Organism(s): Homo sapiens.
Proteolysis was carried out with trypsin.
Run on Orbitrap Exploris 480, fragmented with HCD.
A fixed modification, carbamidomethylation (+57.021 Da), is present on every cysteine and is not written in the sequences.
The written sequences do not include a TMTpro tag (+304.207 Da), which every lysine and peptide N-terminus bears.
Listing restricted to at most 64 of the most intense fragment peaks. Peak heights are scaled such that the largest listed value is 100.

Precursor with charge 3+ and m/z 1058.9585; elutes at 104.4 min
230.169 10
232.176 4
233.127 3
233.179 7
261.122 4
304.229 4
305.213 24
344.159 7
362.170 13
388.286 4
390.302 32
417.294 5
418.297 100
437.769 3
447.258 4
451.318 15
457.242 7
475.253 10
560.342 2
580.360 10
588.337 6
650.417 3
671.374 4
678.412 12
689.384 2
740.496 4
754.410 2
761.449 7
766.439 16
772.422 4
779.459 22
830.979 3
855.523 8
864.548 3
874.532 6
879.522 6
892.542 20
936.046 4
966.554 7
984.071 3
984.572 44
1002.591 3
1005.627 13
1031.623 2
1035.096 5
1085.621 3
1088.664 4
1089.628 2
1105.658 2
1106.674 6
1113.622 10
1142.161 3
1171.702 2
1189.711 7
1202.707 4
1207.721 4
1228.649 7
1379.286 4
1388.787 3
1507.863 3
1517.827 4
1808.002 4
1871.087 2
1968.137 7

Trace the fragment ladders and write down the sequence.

Charge 3+ and m/z 1058.9585 put the neutral mass of the precursor at 3173.854 Da.

Start at 19.018 (water plus a proton) and follow the y series from the C-terminus:
y1 451.318: +432.300 = K(+304.21)
y2 580.360: +129.042 = E
y3 766.439: +186.079 = W
y4 879.522: +113.083 = L/I
y5 966.554: +87.032 = S
y6 1113.622: +147.068 = F
y7 1228.649: +115.027 = D
y 1871.087: +642.438 = a stretch of undetermined residues
y 1968.137: +97.050 = P
From the end of the y ladder to the whole peptide (MH+): 1206.72 = a stretch of undetermined residues

In the b series, reading runs from the N-terminus and begins at a proton (1.007):
b1 418.297: +417.290 = L/I with the terminal +304.21
b3 678.412: +260.115 = tentatively L/I + M(+15.99), or P + Y, order unknown
b4 779.459: +101.047 = T
b5 892.542: +113.083 = L/I
b6 1005.627: +113.085 = L/I
b7 1106.674: +101.047 = T
b8 1207.721: +101.047 = T

Together the steps give L[260.115]TLLTTP[642.438]DFSLWEK, with each open stretch written as its mass. L stands for leucine or isoleucine, which have the same mass.

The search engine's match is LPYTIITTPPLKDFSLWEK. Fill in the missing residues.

PY accounts for the 260.115 gap (calc. 260.116).
PLK[TMTpro] accounts for the 642.438 gap (calc. 642.439).
Whole peptide: calculated 3173.856 Da, measured 3173.854.

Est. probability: 0.99
Labelled peaks:
451.318,y1
580.360,y2
766.439,y3
879.522,y4
966.554,y5
1113.622,y6
1228.649,y7
830.979,y8 2+
1871.087,y10
936.046,y10 2+
1968.137,y11
984.572,y11 2+
1035.096,y12 2+
1085.621,y13 2+
1142.161,y14 2+
1379.286,y18 2+
418.297,b1
678.412,b3
779.459,b4
892.542,b5
1005.627,b6
1106.674,b7
1207.721,b8
1031.623,b13 2+
761.449,b4-H2O
874.532,b5-H2O
1088.664,b7-H2O
1189.711,b8-H2O
390.302,a1
650.417,a3
864.548,a5
233.127,int. PY-CO
261.122,int. PY
344.159,int. PYT-H2O
362.170,int. PYT
475.253,int. PYTI
588.337,int. PYTII
689.384,int. PYTIIT
740.496,int. PPLK
855.523,int. PPLKD
1002.591,int. PPLKDF
305.213,intact tag